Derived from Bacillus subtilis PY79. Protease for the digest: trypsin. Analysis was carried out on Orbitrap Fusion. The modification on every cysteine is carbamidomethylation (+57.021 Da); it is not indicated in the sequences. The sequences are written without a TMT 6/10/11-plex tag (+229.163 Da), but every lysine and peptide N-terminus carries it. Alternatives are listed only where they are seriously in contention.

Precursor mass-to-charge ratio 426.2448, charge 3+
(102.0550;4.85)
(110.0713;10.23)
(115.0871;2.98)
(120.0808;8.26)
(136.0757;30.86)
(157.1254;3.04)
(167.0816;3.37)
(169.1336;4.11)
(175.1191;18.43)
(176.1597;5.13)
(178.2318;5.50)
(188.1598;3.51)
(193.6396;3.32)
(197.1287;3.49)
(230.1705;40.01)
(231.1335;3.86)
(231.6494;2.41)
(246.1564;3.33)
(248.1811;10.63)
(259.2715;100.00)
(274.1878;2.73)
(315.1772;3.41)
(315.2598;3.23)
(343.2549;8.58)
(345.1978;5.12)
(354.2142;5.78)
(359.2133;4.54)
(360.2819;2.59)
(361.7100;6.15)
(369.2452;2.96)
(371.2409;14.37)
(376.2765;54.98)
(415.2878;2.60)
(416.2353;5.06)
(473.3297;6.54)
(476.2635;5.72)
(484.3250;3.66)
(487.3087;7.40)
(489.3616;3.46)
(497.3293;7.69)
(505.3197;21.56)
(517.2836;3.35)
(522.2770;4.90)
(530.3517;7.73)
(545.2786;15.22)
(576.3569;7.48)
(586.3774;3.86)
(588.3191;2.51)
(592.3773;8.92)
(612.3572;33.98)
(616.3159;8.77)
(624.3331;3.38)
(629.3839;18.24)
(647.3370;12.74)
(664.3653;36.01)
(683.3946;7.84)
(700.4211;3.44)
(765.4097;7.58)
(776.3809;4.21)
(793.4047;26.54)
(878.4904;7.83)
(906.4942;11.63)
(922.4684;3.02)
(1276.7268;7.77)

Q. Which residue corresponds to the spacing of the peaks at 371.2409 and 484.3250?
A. A difference of 113.0841 is observed; it matches leucine or isoleucine (L/I), residue mass 113.0841.

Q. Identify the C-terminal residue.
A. R (arginine).

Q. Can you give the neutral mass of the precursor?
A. By the relation M = (m/z − 1.00728) × 3, M is 1275.713 Da.

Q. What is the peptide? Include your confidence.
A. RYDELPVR - 99%

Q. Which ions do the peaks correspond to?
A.
mz,ion
102.06,imm. E
136.08,imm. Y
175.12,y1
193.64,b1^2
230.17,intact tag
274.19,y2
354.21,y3-NH3
371.24,y3
484.33,y4
647.34,b3-NH3
664.37,b3
765.41,a4
776.38,b4-NH3
793.40,b4
878.49,a5
906.49,b5
1276.73,p

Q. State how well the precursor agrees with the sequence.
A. Computed m/z 426.2452, giving -1.0 ppm error.

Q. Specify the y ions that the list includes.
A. y1, y2, y3 and y4.

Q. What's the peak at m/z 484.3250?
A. Identity of m/z 484.3250: y4 - the last 4 residues (LPVR), charge 1+.